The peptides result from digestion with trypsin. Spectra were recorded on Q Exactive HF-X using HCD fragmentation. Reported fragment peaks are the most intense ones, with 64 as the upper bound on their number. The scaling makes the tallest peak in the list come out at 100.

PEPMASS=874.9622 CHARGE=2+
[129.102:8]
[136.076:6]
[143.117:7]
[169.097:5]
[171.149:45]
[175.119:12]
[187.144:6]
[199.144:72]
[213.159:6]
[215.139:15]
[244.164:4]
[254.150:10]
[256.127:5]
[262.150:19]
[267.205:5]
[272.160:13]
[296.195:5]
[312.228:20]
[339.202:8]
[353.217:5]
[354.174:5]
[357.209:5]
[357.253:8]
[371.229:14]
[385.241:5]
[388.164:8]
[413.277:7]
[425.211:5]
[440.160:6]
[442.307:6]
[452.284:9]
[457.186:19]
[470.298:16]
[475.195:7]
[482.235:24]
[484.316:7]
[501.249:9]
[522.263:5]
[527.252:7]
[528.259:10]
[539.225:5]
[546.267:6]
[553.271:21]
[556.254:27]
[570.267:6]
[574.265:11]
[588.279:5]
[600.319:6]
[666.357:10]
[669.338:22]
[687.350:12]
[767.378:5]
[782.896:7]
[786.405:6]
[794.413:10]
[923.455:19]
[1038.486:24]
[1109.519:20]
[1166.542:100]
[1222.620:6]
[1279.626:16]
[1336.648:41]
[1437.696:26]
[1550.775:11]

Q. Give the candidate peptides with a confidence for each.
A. VVLTGIGADEQLAGYSR [0.99]

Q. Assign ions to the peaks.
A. y1 (175.119), y2 (262.150), y3 (425.211), y4 (482.235), y5 (553.271), y6 (666.357), y7 (794.413), y8 (923.455), y9 (1038.486), y10 (1109.519), y11 (1166.542), y12 (1279.626), y13 (1336.648), y14 (1437.696), y15 (1550.775), b2 (199.144), b3 (312.228), b4 (413.277), b5 (470.298), y15-NH3^2 (767.378), b5-H2O (452.284), a2 (171.149), int(LT-CO) (187.144), int(VL) (213.159), int(LT) (215.139), int(LTG-H2O) (254.150), int(LTG) (272.160), int(VLTG) (371.229), int(LTGI) (385.241), immonium Y (136.076)

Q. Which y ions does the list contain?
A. y1, y2, y3, y4, y5, y6, y7, y8, y9, y10, y11, y12, y13, y14 and y15.